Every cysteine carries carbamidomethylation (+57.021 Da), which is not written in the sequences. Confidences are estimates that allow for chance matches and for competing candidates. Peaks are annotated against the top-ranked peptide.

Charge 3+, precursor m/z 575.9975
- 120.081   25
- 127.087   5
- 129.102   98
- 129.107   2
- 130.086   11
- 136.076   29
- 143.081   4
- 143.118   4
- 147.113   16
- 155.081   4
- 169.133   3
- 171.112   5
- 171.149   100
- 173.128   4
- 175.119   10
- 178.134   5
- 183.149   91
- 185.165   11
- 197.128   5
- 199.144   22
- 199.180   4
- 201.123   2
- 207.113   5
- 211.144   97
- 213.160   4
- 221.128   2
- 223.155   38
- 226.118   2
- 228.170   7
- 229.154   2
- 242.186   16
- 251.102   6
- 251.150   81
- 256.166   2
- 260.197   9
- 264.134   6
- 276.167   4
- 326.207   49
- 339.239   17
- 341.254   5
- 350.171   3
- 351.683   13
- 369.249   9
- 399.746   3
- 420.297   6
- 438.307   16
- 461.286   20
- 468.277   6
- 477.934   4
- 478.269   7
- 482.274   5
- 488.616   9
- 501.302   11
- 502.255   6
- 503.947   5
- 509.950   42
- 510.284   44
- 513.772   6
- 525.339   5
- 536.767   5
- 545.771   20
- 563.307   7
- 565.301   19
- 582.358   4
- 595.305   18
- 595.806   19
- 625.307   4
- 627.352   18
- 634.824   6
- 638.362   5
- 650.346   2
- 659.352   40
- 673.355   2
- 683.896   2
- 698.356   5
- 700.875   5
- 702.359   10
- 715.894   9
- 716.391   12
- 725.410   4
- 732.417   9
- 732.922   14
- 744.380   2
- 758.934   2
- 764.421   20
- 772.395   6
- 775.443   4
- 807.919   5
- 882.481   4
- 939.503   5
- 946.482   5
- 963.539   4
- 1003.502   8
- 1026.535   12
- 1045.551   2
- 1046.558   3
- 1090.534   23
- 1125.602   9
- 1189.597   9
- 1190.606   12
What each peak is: 147.113 = y1, 260.197 = y2, 478.269 = y4, 565.301 = y5, 702.359 = y6, 351.683 = y6^2, 946.482 = y8, 1003.502 = y9, 502.255 = y9^2, 1090.534 = y10, 545.771 = y10^2, 1189.597 = y11, 595.305 = y11^2, 659.352 = y12^2, 715.894 = y13^2, 764.421 = y14^2, 509.950 = y14^3, 199.144 = b2, 129.102 = y1-H2O, 130.086 = y1-NH3, 242.186 = y2-H2O, 501.302 = y5-CH4SO, 638.362 = y6-CH4SO, 882.481 = y8-CH4SO, 939.503 = y9-CH4SO, 1026.535 = y10-CH4SO, 513.772 = y10-CH4SO^2, 536.767 = y10-H2O^2, 1125.602 = y11-CH4SO, 563.307 = y11-CH4SO^2, 627.352 = y12-CH4SO^2, 650.346 = y12-H2O^2, 683.896 = y13-CH4SO^2, 732.417 = y14-CH4SO^2, 171.149 = a2, 339.239 = internal-PLK, 341.254 = internal-LKV, 438.307 = internal-VPLK, 525.339 = internal-PLKVS, 582.358 = internal-PLKVSG, 120.081 = imm(F), 510.284 = y14^3 iso1, 595.806 = y11^2 iso1, 716.391 = y13^2 iso1, 732.922 = y14-CH4SO^2 iso1, 1190.606 = y11 iso1
Candidates:
1) VVPLKVSGPFHSAM(+15.99)LK (very high, 99%)
Share of listed intensity explained: 56%
Cleavages seen: 12 of 15
Source protein: Malonyl CoA-acyl carrier protein transacylase (fabD, A0AAQ2U903)
Residues: 215-230
Observed mass: 1724.971 Da
Order taken from the database: P9-F10, A13-M14

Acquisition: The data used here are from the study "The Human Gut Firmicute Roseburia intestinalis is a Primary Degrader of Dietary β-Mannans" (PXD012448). The sample was taken from Roseburia intestinalis L1-82. Conditions of this sample: strain: L1-82; genome: PRJNA30005; medium: YCFA with 0.5% glucose; time: mid-exponential phase. Proteolysis was carried out with trypsin. Which instrument and fragmentation? Q Exactive and HCD.